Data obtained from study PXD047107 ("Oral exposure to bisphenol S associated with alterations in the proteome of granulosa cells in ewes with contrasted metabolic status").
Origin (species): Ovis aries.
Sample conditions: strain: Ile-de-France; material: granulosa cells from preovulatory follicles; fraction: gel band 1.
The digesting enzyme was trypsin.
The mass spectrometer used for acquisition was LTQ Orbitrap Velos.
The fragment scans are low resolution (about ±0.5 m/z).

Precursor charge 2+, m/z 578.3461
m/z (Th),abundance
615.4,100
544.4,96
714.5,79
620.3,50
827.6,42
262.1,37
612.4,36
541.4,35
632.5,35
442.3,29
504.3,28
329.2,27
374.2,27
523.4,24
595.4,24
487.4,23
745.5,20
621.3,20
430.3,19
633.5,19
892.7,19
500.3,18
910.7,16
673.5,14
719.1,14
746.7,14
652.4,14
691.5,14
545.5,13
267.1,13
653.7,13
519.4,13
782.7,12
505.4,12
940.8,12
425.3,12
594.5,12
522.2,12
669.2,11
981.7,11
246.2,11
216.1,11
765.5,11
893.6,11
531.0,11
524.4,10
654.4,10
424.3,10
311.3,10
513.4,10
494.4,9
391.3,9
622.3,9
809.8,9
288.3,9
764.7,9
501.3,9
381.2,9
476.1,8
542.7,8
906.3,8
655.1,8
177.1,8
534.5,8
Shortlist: {"NTLLVAGLQAR": "99%"}
Mods: none | Error: +0.4 ppm | Intensity explained: 54% | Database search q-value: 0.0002 | Precursor neutral mass: 1154.678 Da
Fragment ions:
615.4 → y6
544.4 → y5
714.5 → y7
827.6 → y8
612.4 → b6
541.4 → b5
442.3 → b4
329.2 → b3
374.2 → y3
523.4 → b5-18
595.4 → b6-17
487.4 → y4
910.7 → b9
652.4 → b7-17
545.5 → y5+i
940.8 → y9
425.3 → b4-17
594.5 → b6-18
981.7 → b10
246.2 → y2
216.1 → b2
765.5 → b8-17
424.3 → b4-18
311.3 → b3-18